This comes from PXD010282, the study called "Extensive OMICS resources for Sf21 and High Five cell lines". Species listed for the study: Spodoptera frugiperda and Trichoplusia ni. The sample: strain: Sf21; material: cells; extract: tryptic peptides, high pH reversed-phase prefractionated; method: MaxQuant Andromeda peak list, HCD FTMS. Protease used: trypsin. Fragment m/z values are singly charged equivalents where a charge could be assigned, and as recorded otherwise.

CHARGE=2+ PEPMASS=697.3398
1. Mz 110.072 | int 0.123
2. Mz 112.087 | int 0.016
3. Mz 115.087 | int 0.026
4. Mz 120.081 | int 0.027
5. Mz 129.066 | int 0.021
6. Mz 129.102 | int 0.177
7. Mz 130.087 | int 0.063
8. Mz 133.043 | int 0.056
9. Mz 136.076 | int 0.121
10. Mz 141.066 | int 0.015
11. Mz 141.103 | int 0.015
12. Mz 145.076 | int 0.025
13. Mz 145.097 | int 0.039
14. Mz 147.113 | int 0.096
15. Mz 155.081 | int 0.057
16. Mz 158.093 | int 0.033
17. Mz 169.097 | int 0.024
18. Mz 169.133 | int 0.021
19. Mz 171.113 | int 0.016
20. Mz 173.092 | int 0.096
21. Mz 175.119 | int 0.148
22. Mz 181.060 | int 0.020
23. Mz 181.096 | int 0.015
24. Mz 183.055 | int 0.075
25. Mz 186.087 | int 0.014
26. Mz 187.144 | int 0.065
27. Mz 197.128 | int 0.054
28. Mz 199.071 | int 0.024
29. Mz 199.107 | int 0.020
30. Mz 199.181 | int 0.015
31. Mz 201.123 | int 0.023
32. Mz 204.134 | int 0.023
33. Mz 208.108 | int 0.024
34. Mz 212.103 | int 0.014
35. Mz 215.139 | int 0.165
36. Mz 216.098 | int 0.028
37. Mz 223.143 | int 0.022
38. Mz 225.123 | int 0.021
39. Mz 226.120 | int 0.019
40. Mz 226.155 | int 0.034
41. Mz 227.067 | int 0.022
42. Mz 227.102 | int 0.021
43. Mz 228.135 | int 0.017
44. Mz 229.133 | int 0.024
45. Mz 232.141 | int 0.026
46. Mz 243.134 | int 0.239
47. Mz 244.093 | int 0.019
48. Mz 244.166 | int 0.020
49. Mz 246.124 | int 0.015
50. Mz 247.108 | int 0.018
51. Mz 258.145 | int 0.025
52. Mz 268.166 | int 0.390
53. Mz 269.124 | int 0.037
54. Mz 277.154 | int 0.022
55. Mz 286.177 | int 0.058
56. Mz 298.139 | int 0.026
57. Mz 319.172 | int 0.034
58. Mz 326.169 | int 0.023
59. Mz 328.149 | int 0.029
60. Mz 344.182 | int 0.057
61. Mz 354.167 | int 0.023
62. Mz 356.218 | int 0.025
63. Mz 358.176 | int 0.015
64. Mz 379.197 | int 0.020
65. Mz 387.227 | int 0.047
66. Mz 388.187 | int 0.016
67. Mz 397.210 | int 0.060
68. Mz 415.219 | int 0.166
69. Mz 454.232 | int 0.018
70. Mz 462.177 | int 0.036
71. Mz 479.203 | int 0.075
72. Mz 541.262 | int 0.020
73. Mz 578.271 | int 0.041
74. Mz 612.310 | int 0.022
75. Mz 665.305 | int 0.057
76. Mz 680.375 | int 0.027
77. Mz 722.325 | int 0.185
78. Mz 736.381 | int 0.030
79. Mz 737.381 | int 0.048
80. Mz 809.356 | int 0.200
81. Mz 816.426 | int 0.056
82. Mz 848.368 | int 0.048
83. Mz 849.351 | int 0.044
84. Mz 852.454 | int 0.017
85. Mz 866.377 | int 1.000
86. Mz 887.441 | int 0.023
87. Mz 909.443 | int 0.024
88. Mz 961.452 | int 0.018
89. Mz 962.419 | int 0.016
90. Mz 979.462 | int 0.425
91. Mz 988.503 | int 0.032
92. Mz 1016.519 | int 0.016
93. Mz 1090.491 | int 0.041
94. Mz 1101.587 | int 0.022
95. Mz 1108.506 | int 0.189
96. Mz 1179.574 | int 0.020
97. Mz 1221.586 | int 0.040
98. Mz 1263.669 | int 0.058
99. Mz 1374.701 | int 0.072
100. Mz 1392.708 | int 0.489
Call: ATLEIGSGSVC(cam)SGR (very strong)
Monoisotopic mass: 1392.6667 Da | Bonds covered: 12 of 13 | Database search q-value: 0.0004 | Precursor neutral mass: 1392.665 Da | Residues whose order the peaks leave open: A1-T2
Peaks accounted for: 866.377 y9 | 979.462 y10 | 268.166 b3-H2O | 243.134 internal LE | 809.356 y8 | 1108.506 y11 | 722.325 y7 | 415.219 b4 | 215.139 internal TL | 175.119 y1 | 173.092 b2 | 479.203 y4 | 187.144 internal TL-CO | 397.210 b4-H2O | 286.177 b3 | 665.305 y6 | 344.182 internal TLE | 155.081 b2-H2O | 133.043 imm(C(cam)) | 197.128 internal TL-H2O | 848.368 y9-H2O | 387.227 a4 | 849.351 y9-NH3 | 1090.491 y11-H2O | 578.271 y5 | 1221.586 y12 | 145.097 a2 | 462.177 y4-NH3 | 319.172 y3 | 158.093 y1-NH3 | 232.141 y2 | 258.145 internal IGS | 356.218 internal LEI | 326.169 internal TLE-H2O | 225.123 internal LE-H2O | 961.452 y10-H2O | 112.087 imm(R-NH3) | 171.113 internal IG